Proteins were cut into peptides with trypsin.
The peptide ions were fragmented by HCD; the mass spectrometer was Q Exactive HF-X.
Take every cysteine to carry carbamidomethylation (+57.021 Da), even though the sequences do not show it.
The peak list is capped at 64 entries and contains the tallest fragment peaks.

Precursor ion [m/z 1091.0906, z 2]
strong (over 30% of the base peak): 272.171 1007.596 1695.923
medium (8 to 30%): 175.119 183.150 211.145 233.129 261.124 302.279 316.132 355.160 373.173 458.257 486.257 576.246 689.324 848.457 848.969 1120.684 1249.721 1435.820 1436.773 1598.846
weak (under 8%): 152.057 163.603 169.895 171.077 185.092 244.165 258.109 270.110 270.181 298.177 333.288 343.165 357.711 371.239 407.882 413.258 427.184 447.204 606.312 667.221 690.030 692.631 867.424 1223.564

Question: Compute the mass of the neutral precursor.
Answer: From (m/z − 1.00728) × 2 we get 2180.167 Da.

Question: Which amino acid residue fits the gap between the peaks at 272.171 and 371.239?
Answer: The residue matching the gap of 99.068 is valine (V), residue mass 99.068.

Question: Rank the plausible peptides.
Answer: STSPIPYWELPLANQLVPR (99%)

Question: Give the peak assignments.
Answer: b2-H2O (171.077), y1 (175.119), int(PI-CO) (183.150), int(SP) (185.092), int(PI) (211.145), int(PY-CO) (233.129), b3-H2O (258.109), int(PY) (261.124), y2 (272.171), int(SPI) (298.177), int(WE) (316.132), b4-H2O (355.160), y3 (371.239), b4 (373.173), int(PYW) (447.204), b5 (486.257), int(PYWE) (576.246), int(PYWEL) (689.324), y14(2+) (848.457), y9 (1007.596), y10 (1120.684), y11 (1249.721), y12 (1435.820), y13 (1598.846), y14 (1695.923)

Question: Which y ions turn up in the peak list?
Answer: y1, y2, y3, y9, y10, y11, y12, y13 and y14.

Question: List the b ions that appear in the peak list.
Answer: b4 and b5.

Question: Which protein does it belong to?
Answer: Cytochrome P450 (CYP97F4, D7G595), residues 234 to 252.